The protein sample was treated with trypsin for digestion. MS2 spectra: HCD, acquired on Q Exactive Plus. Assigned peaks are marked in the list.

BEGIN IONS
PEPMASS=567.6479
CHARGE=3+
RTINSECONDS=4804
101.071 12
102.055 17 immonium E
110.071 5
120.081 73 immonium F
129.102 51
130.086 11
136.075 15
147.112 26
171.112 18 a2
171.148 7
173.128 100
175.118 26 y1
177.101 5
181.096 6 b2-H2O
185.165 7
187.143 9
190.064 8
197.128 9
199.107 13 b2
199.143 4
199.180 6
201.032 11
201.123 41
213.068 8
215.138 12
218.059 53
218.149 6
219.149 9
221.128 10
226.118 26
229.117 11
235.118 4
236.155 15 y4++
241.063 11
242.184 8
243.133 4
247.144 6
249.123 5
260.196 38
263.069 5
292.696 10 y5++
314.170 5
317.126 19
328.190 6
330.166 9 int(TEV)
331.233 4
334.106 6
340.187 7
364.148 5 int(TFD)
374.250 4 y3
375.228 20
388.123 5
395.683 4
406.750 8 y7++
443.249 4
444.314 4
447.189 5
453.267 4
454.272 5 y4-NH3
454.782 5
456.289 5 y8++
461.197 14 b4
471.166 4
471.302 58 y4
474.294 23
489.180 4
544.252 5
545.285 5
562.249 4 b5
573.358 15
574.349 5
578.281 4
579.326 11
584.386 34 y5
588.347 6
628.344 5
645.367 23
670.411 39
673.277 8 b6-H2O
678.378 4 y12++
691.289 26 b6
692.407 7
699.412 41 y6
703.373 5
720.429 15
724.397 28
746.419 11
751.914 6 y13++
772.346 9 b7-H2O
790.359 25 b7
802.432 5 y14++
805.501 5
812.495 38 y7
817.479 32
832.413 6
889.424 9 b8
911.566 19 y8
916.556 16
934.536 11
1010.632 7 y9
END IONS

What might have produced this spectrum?
PTFDTEVVLDLPAKR (prob. 99%)